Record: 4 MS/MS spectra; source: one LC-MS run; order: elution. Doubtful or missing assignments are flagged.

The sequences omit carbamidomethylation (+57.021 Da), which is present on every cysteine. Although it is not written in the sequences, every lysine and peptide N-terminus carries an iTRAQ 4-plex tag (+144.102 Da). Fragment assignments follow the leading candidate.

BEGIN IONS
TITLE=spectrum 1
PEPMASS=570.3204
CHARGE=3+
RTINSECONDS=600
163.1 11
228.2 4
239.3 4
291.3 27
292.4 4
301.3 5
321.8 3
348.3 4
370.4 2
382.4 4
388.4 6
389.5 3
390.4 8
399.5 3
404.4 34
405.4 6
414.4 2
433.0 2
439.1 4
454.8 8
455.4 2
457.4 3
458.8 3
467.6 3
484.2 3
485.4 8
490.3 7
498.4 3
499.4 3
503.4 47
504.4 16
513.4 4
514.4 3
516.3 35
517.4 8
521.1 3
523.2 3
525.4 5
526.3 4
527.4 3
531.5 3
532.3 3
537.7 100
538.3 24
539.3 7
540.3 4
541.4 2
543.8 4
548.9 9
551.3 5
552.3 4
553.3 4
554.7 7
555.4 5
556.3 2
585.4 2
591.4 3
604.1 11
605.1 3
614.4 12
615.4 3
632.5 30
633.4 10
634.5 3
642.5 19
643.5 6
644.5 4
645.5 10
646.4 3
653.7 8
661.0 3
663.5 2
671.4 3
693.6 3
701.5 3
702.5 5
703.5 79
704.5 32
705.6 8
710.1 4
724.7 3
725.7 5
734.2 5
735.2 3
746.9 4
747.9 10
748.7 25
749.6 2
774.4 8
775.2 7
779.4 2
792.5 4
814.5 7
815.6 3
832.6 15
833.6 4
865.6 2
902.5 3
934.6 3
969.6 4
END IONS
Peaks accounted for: y1 291.3, y2 404.4, y3 503.4, y4 632.5, y5 703.5, y6 832.6, y7 969.6, b1 301.3, b7^2 604.1, b8^2 653.7, y4-H2O 614.4, b3-H3PO4 642.5, b3-H3PO4^2 321.8, b4-H3PO4^2 390.4, b5-H3PO4^2 454.8, b9-H3PO4^2 661.0, y7^2 or y3-H2O 485.4, parent-H3PO4^3 537.7, y2 M+1 405.4, y3 M+1 504.4, y4 M+1 633.4, b3-H3PO4 M+1 643.5, y5 M+1 704.5, y6 M+1 833.6
What it could be:
* RKS(+79.97)HEAEVLK, 0.99
PTMs: phosphorylation on S3
Cleavages seen: 8 of 9
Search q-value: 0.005
Neutral mass: 1707.939 Da

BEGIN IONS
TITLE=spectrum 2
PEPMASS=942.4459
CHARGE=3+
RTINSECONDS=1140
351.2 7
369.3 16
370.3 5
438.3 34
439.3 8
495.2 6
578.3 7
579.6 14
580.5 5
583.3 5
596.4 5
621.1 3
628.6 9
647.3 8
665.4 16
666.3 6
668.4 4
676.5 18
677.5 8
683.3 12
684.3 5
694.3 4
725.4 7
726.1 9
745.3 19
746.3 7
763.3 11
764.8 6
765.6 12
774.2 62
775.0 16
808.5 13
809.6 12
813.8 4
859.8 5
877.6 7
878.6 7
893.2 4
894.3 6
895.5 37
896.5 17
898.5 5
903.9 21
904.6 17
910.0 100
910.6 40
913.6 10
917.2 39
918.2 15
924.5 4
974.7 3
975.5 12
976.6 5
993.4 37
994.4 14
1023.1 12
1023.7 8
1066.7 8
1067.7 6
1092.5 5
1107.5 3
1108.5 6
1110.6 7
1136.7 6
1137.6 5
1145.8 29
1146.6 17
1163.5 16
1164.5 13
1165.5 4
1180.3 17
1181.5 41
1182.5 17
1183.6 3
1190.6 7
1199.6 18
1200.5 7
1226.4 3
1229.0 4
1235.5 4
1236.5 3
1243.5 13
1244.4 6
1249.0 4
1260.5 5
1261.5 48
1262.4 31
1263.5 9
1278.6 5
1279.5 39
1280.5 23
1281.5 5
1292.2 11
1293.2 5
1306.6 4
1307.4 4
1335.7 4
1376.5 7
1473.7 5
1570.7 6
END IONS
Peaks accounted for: y5 583.3, y7 808.5, y11^2 628.6, y13^2 725.4, y14^2 774.2, y17^2 917.2, y18^2 974.7, y19^2 1023.1, y23^2 1229.0, b2 369.3, b8 993.4, b9 1107.5, b11 1279.5, b12 1376.5, b13 1473.7, b14 1570.7, y6-NH3 694.3, y22-H3PO4^2 1136.7, y23-H3PO4^2 1180.3, b2-H2O 351.2, b3-H2O 438.3, b4-H2O 495.2, b6-H3PO4 683.3, b6-H2O 763.3, b8-H3PO4 895.5, b10-H3PO4 1110.6, b11-H3PO4 1181.5, b11-H2O 1261.5, b12-H3PO4 1278.6, parent-H3PO4^3 910.0, b2 M+1 370.3, b3-H2O M+1 439.3, b6-H3PO4 M+1 684.3, b8-H3PO4 M+1 896.5, b8 M+1 994.4, b11-H3PO4 M+1 1182.5, b11-H2O M+1 1262.4, b11 M+1 1280.5
What it could be:
* SHSGTS(+79.97)PDNTAPPPPPPRPQPSHSR, 0.45
* SHS(+79.97)GTSPDNTAPPPPPPRPQPSHSR, 0.25
* SHSGT(+79.97)SPDNTAPPPPPPRPQPSHSR, 0.25
Neutral mass: 2824.316 Da

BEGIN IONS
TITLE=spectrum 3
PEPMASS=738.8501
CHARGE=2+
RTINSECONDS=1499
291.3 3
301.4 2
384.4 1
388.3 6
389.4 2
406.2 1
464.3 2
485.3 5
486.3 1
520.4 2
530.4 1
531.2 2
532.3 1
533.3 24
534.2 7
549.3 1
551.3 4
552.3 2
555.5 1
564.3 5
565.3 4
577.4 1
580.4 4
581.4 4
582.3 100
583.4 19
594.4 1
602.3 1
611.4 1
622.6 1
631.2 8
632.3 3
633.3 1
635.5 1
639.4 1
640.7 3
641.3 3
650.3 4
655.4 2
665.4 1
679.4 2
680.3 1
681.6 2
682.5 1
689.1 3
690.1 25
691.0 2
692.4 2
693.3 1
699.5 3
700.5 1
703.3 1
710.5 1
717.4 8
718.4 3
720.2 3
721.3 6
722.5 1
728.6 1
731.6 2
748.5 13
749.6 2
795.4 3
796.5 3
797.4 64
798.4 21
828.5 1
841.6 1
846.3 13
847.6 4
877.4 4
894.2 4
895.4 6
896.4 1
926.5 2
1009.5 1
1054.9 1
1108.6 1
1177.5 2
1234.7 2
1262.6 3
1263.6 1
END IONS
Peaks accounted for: y1 291.3, y2 388.3, y3 485.3, y4 582.3, y6 846.3, b3 631.2, b5 895.4, y4-H2O 564.3, y6-H3PO4 748.5, b3-H3PO4 533.3, b5-H3PO4 797.4, b5-H2O 877.4, b6-H3PO4 894.2, parent-H3PO4^2 690.1, y2 M+1 389.4, y3 M+1 486.3, b3-H3PO4 M+1 534.2, y4 M+1 583.4, b3 M+1 632.3, y6-H3PO4 M+1 749.6, b5-H3PO4 M+1 798.4, b5 M+1 896.4
What it could be:
* RYS(+79.97)PS(+79.97)PPPK, 0.99
PTMs: phosphorylation on S3 and phosphorylation on S5
Cleavages seen: 5 of 8
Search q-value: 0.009
Neutral mass: 1475.686 Da

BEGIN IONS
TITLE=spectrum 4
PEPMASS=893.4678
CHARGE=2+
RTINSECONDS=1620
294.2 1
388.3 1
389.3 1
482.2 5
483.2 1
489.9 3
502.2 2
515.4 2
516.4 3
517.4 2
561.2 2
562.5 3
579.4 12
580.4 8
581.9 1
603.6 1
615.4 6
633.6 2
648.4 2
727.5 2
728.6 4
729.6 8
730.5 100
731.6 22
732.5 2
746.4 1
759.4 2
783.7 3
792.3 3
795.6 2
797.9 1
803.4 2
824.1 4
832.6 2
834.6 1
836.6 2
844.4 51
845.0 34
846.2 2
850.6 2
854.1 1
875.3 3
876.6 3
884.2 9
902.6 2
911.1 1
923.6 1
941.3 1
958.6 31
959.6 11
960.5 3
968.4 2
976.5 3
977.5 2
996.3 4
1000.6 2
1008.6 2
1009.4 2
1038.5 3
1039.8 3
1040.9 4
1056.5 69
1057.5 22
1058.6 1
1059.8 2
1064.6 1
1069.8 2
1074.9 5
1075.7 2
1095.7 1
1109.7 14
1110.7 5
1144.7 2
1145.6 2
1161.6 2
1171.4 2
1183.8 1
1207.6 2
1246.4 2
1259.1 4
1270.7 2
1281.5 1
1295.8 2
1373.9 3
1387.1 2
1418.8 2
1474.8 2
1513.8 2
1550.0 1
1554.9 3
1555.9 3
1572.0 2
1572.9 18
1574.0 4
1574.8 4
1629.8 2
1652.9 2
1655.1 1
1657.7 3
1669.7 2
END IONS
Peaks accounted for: y4 482.2, y5 579.4, y9 1056.5, y10 1171.4, b2 516.4, b3 615.4, b4 730.5, b7 1040.9, b11 1554.9, y6-H3PO4 648.4, y9-H3PO4 958.6, y9-H2O 1038.5, b8-H3PO4 1109.7, b10-H2O 1373.9, b12-H3PO4 1513.8, parent-H3PO4^2 844.4, y4 M+1 483.2, b4 M+1 731.6, y9-H3PO4 M+1 959.6, y9 M+1 1057.5, b8-H3PO4 M+1 1110.7, b11 M+1 1555.9
What it could be:
* VKVDGPRS(+79.97)PSYGR, 0.98
PTMs: phosphorylation on S8
Cleavages seen: 7 of 12
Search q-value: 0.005
Neutral mass: 1784.921 Da

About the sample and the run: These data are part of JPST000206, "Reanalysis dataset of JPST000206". Sample organism: Homo sapiens. Recorded for this sample: strain: HCT116; material: cells; extract: IMAC phosphopeptide enrichment; itraq mix: metastatic clone (116, 117) and non-metastatic parent clone (114, 115). Protease: trypsin. Spectra were acquired on LTQ Orbitrap Velos. Low-resolution MS/MS; allow 0.5 m/z on fragment masses.